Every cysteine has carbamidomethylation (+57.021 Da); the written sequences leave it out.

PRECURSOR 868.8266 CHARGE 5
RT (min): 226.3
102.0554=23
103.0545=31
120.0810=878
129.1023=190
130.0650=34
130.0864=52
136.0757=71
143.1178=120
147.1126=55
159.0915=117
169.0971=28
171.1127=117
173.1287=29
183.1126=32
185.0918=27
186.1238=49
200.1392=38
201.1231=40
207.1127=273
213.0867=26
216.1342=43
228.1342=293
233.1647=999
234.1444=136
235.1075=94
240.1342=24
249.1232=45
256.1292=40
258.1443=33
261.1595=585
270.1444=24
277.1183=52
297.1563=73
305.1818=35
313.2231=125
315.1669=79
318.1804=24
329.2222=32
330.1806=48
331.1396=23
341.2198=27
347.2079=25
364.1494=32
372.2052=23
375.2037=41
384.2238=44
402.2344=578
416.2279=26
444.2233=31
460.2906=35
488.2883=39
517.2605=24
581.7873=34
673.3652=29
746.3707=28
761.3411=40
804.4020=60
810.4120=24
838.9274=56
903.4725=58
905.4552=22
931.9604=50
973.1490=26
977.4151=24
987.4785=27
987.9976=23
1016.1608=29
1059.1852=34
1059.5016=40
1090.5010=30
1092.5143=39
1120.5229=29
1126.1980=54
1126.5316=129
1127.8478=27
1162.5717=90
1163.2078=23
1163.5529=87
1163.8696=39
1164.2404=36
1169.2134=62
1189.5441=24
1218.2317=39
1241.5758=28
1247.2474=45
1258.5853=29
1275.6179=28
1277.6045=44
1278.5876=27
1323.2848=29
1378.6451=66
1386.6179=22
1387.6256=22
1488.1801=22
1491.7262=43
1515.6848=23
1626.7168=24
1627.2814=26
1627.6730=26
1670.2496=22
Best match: LFIGGLSFETTEESLRNYYEQWGKLTDCVVMRDPASK
Posterior probability: 99%
Runners-up: nothing close
PTMs: only the fixed ones
Molecular formula: C193H295N49O61S2
Calculated monoisotopic mass: 4339.0929 Da
Mass error: +0.8 ppm
Explained intensity: 82%
Bonds covered: 22 of 36
Identified fragments:
* 102.0554 = E immonium
* 120.0810 = F immonium
* 129.1023 = y1-H2O
* 130.0864 = y1-NH3
* 136.0757 = Y immonium
* 143.1178 = internal IG-CO
* 147.1126 = y1
* 159.0915 = W immonium
* 169.0971 = internal PA
* 171.1127 = internal IG
* 173.1287 = internal LS-CO
* 183.1126 = internal LS-H2O
* 185.0918 = internal DP-CO
* 186.1238 = internal GK
* 201.1231 = internal LS
* 207.1127 = internal SF-CO
* 213.0867 = internal DP
* 216.1342 = y2-H2O
* 228.1342 = internal IGG
* 233.1647 = a2
* 234.1444 = y2
* 235.1075 = internal SF
* 240.1342 = internal GLS-H2O
* 249.1232 = internal FE-CO
* 256.1292 = internal PAS
* 258.1443 = internal GLS
* 261.1595 = b2
* 277.1183 = internal FE
* 305.1818 = y3
* 315.1669 = internal GGLS
* 318.1804 = internal FIG
* 341.2198 = internal IGGL
* 364.1494 = internal SFE
* 372.2052 = internal WGK
* 375.2037 = internal FIGG
* 384.2238 = y4-H2O
* 402.2344 = y4
* 460.2906 = a5
* 488.2883 = b5
* 517.2605 = y5
* 581.7873 = y10(2+)
* 673.3652 = y6
* 746.3707 = y13(2+)
* 804.4020 = y7
* 810.4120 = y14(2+)
* 838.9274 = y15(2+)
* 903.4725 = y8
* 931.9604 = y16(2+)
* 987.4785 = y17-NH3(2+)
* 1092.5143 = y27(3+)
* 1126.1980 = y28(3+)
* 1126.5316 = y28(3+) M+1
* 1162.5717 = y10
* 1169.2134 = y29(3+)
* 1218.2317 = y30(3+)
* 1247.2474 = y31(3+)
* 1277.6045 = y11
* 1378.6451 = y12
* 1491.7262 = y13

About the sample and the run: organism=Homo sapiens. Recorded for this sample: material: peripheral blood mononuclear cells; treatment: untreated control; extract: nuclear proteins; method: Q Exactive LC-MS/MS. The proteins had been digested by trypsin. The fragmentation method was HCD.